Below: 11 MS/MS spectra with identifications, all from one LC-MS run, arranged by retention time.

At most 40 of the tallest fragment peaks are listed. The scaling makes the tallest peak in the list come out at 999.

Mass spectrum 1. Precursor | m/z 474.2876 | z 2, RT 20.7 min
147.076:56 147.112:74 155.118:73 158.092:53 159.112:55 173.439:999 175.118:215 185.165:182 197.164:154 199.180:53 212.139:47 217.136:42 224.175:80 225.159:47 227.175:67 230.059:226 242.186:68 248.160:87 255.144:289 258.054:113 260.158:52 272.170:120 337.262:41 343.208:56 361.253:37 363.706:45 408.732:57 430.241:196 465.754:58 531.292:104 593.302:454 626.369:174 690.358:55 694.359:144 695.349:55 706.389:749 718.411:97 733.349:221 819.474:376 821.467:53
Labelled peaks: 175.118 = y1 +R, 272.170 = y2 +P, 343.208 = y3 +A, 430.241 = y4 +S, 593.302 = y5 +Y, 706.389 = y6 +I, 819.474 = y7 +L, 242.186 = b2 +KL, 158.092 = y1-NH3, 255.144 = y2-NH3, 224.175 = b2-H2O, 225.159 = b2-NH3, 337.262 = b3-H2O, 199.180 = LI-CO internal, 227.175 = LI internal
First choice: KLIYSAPR
Match probability: 0.99
Monoisotopic mass: 946.5600 Da

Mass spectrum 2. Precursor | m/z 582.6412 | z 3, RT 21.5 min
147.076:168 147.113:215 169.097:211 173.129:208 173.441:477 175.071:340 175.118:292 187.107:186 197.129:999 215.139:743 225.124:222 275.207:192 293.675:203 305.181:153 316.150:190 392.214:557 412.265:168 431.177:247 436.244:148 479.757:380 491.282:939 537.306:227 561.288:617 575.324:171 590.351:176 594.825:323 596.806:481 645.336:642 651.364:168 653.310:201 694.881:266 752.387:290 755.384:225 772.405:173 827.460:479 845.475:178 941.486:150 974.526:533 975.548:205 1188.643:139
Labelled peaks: 147.113 = y1 +K, 275.207 = y2 +K, 412.265 = y3 +H, 575.324 = y4 +Y, 974.526 = y8, 537.306 = y9++ +V, 1188.643 = y10 +D, 594.825 = y10++, 651.364 = y11++ +I, 694.881 = y12++ +S, 752.387 = y13++ +D, 225.124 = b2-H2O, 215.139 = a2, 316.150 = IDS internal, 431.177 = DSID internal
First choice: EIDSIDVGDKVYHKK
Match probability: 0.99
Monoisotopic mass: 1744.8996 Da

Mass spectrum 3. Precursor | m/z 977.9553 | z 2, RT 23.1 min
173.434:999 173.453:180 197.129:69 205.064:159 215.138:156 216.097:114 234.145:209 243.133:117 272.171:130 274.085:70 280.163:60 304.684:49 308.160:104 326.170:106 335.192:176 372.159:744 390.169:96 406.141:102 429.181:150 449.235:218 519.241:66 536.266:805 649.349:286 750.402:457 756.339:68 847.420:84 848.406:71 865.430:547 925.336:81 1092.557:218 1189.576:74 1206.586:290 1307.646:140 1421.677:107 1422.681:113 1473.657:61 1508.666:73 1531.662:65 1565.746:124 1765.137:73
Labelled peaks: 234.145 = y2 +SK, 335.192 = y3 +T, 449.235 = y4 +N, 536.266 = y5 +S, 649.349 = y6 +L, 750.402 = y7 +T, 865.430 = y8 +D, 1092.557 = y10 +NI, 1206.586 = y11 +N, 1307.646 = y12 +T, 1421.677 = y13 +N, 1565.746 = y15 +GS, 243.133 = b2 +EL, 390.169 = b3 +M(ox), 519.241 = y5-NH3, 847.420 = y8-H2O, 848.406 = y8-NH3, 1189.576 = y11-NH3, 326.170 = b3-CH4SO, 372.159 = b3-H2O, 429.181 = b4-H2O, 215.138 = a2, 205.064 = M(ox)G internal, 216.097 = NT internal, 406.141 = M(ox)GSN internal, 1422.681 = y13 M+1
First choice: ELM(ox)GSNTNNIDTLSNTSK
Match probability: 0.99
Monoisotopic mass: 1953.8949 Da

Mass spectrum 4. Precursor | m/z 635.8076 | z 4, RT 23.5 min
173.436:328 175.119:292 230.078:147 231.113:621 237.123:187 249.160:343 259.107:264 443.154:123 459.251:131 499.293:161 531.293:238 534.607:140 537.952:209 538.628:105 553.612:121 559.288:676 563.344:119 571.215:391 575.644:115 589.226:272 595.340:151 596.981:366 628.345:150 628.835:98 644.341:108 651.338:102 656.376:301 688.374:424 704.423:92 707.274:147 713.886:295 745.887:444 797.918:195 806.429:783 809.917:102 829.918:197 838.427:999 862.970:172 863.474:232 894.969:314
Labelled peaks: 175.119 = y1 +R, 531.293 = y8++, 595.340 = y9++ +K, 688.374 = y11++ +GE, 459.251 = y11+++, 745.887 = y12++ +D, 809.917 = y13++ +Q, 838.427 = y14++ +G, 559.288 = y14+++, 894.969 = y15++ +I, 596.981 = y15+++, 651.338 = y16+++ +Y, 259.107 = b2 +(pyro)-QF, 589.226 = b5 +DNT, 704.423 = y6-CH4SO, 499.293 = y8-CH4SO++, 563.344 = y9-CH4SO++, 656.376 = y11-CH4SO++, 713.886 = y12-CH4SO++, 806.429 = y14-CH4SO++, 829.918 = y14-NH3++, 862.970 = y15-CH4SO++, 571.215 = b5-H2O, 231.113 = a2, 230.078 = DN internal, 863.474 = y15-CH4SO++ M+1
First choice: (pyro)-QFDNTYIGQDGEKHRPVM(ox)IHR
Match probability: 0.99
Monoisotopic mass: 2539.2026 Da

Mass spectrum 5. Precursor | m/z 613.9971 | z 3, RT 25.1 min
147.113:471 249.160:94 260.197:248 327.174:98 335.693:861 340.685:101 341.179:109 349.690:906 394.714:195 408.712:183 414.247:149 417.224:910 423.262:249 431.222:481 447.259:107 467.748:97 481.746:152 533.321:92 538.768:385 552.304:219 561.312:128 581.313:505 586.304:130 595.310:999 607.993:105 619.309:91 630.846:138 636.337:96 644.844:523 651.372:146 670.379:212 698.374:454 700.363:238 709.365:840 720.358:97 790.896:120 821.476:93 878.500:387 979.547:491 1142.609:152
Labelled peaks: 147.113 = y1 +K, 260.197 = y2 +I, 423.262 = y3 +Y, 552.304 = y4 +E, 651.372 = y5 +V, 821.476 = y7 +GL, 878.500 = y8 +G, 979.547 = y9 +T, 1142.609 = y10 +Y, 414.247 = b3 +RKE, 561.312 = b4 +F, 698.374 = b5 +H, 349.690 = b5++, 431.222 = b6++ +Y, 481.746 = b7++ +T, 538.768 = b9++ +GG, 595.310 = b10++ +L, 644.844 = b11++ +V, 709.365 = b12++ +E, 790.896 = b13++ +Y, 340.685 = b5-H2O++, 341.179 = b5-NH3++, 586.304 = b10-H2O++, 636.337 = b11-NH3++, 700.363 = b12-H2O++, 533.321 = a4, 670.379 = a5, 607.993 = precursor-H2O+++
First choice: RKEFHYTGGLVEYIK
Match probability: 0.99
Monoisotopic mass: 1838.9679 Da

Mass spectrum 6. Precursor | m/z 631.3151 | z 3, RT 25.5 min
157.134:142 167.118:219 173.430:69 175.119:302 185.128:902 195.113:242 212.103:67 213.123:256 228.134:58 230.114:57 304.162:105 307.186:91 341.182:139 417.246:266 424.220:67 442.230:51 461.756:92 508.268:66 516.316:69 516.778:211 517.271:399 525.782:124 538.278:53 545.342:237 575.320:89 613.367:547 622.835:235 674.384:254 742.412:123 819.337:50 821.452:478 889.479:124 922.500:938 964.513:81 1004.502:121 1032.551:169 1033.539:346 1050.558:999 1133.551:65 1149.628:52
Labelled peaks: 175.119 = y1 +R, 304.162 = y2 +E, 417.246 = y3 +L, 516.316 = y4 +V, 613.367 = y5 +P, 307.186 = y5++, 742.412 = y6 +E, 889.479 = y7 +F, 1004.502 = y8 +D, 1133.551 = y9 +E, 185.128 = b2 +IA, 167.118 = b2-H2O, 157.134 = a2
First choice: IAGKNM(ox)QEDFEPVLER
Match probability: 0.99
Monoisotopic mass: 1890.9146 Da

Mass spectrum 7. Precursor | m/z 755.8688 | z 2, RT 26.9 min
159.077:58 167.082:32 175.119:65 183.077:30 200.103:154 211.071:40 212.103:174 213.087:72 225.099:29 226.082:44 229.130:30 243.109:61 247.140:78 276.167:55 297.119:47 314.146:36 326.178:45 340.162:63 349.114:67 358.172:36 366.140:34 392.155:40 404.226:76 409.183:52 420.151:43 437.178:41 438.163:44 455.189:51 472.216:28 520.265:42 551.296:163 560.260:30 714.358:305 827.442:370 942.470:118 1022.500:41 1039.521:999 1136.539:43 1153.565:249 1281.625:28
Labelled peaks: 175.119 = y1 +R, 276.167 = y2 +T, 404.226 = y3 +Q, 551.296 = y4 +F, 714.358 = y5 +Y, 827.442 = y6 +I, 942.470 = y7 +D, 1039.521 = y8 +P, 520.265 = y8++, 1153.565 = y9 +N, 1281.625 = y10 +Q, 159.077 = b2 +GT, 358.172 = b4 +AQ, 472.216 = b5 +N, 1022.500 = y8-NH3, 1136.539 = y9-NH3, 212.103 = b3-H2O, 340.162 = b4-H2O, 455.189 = b5-NH3, 200.103 = AQ internal, 213.087 = PD internal, 243.109 = QN internal, 314.146 = AQN internal
First choice: GTAQNPDIYFQTR
Match probability: 0.99
Monoisotopic mass: 1509.7212 Da

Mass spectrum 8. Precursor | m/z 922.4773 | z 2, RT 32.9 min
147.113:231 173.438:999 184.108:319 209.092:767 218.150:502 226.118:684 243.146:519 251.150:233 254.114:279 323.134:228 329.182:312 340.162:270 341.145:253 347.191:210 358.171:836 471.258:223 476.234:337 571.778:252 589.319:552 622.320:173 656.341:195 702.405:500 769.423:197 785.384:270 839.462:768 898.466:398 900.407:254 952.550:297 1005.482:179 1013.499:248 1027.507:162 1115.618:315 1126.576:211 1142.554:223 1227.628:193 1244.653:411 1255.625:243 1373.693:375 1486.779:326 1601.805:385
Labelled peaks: 147.113 = y1 +K, 218.150 = y2 +A, 347.191 = y3 +E, 476.234 = y4 +E, 589.319 = y5 +L, 702.405 = y6 +L, 839.462 = y7 +H, 952.550 = y8 +L, 1115.618 = y9 +Y, 1244.653 = y10 +E, 1373.693 = y11 +E, 1486.779 = y12 +L, 1601.805 = y13 +D, 243.146 = b2 +NK, 358.171 = b3 +D, 471.258 = b4 +L, 1005.482 = b8, 1142.554 = b9 +H, 571.778 = b9++, 1255.625 = b10 +L, 329.182 = y3-H2O, 1227.628 = y10-NH3, 226.118 = b2-NH3, 340.162 = b3-H2O, 341.145 = b3-NH3, 251.150 = LH internal
First choice: NKDLEEYLHLLEEAK
Match probability: 0.99
Monoisotopic mass: 1842.9363 Da

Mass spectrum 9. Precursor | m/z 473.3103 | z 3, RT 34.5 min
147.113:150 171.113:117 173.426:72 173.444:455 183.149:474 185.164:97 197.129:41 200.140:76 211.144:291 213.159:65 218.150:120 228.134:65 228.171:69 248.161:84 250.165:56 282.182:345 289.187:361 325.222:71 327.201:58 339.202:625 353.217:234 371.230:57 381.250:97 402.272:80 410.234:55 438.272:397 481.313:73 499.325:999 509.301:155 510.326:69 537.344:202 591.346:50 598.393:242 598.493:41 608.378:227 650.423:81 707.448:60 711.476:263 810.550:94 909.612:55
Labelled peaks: 147.113 = y1 +K, 218.150 = y2 +A, 289.187 = y3 +A, 402.272 = y4 +I, 499.325 = y5 +P, 250.165 = y5++, 598.393 = y6 +V, 711.476 = y7 +I, 810.550 = y8 +V, 909.612 = y9 +V, 171.113 = b2 +VA, 381.250 = b4 +PI, 608.378 = b6 +QV, 707.448 = b7 +V, 200.140 = y2-H2O, 591.346 = b6-NH3, 183.149 = PI-CO internal, 185.164 = VI-CO internal, 197.129 = VP internal, 211.144 = PI internal, 213.159 = VI internal, 228.134 = QV internal, 282.182 = API internal, 327.201 = QVV internal, 339.202 = PIQ internal, 353.217 = PIAA internal, 438.272 = PIQV internal, 537.344 = PIQVV internal, 650.423 = PIQVVI internal
First choice: VAPIQVVIVPIAAK
Match probability: 0.99
Monoisotopic mass: 1416.9068 Da

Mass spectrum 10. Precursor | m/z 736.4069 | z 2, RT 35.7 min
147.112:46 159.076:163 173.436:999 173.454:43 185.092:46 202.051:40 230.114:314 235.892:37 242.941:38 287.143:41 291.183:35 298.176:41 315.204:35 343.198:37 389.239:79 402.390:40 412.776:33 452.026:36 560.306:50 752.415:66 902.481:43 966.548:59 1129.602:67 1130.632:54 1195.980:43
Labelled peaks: 147.112 = y1 +K, 389.239 = y3 +LE, 752.415 = y6 +TYV, 966.548 = y8 +TL, 1129.602 = y9 +Y, 159.076 = b2 +SA, 230.114 = b3 +A, 343.198 = b4 +L, 315.204 = a4
First choice: SAALYTLTYVLEK
Match probability: 0.99
Monoisotopic mass: 1470.7970 Da

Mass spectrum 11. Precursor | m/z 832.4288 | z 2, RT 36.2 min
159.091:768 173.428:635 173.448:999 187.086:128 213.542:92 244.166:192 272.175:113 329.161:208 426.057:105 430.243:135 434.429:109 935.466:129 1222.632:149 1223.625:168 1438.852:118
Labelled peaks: 244.166 = y2 +PK, 430.243 = y3 +W, 935.466 = y7, 329.161 = b3 +AAW, 159.091 = W immonium
First choice: AAWISTVYNLDWPK
Match probability: 0.90
Monoisotopic mass: 1662.8406 Da

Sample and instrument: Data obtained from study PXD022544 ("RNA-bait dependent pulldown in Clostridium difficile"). Sampled organism(s): Clostridioides difficile 630. RNA-binding proteins of Clostridium difficile strain 630 were captured from cell lysate with biotinylated bait RNAs on streptavidin beads and identified by mass spectrometry. Proteolysis: trypsin. Fragmentation by HCD; spectra measured on Orbitrap Fusion.